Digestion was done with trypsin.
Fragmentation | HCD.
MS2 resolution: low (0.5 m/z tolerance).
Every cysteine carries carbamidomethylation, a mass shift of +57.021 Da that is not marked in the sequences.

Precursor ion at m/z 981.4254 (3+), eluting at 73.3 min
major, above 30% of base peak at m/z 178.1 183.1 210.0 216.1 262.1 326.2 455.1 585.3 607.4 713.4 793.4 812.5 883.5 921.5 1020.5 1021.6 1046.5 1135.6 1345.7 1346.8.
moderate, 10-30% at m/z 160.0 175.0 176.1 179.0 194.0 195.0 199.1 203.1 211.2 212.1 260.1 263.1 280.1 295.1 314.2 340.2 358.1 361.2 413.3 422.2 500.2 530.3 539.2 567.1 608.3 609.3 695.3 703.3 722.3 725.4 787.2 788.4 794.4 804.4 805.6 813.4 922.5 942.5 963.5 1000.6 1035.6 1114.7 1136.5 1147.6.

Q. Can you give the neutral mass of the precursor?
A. 2941.254 Da = 3 × (m/z − 1.00728).

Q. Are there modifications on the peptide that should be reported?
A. Yes, list oxidation on M13.

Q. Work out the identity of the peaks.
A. y1 = 175.0, y2 = 262.1, y5 = 607.4, y6 = 722.3, y7 = 793.4, y8 = 921.5, y9 = 1020.5, y10 = 1135.6, y12 = 1345.7, b2 = 216.1, b5 = 530.3, b7 = 804.4, b2-NH3 = 199.1, b4-H2O = 413.3, y5 M+1 = 608.3, y7 M+1 = 794.4, y8 M+1 = 922.5, y10 M+1 = 1136.5, y12 M+1 = 1346.8

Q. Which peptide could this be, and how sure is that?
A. TNTNVNCPIECFM(ox)PLDVQADTEDSR (secure, 99%)

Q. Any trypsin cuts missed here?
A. No, none.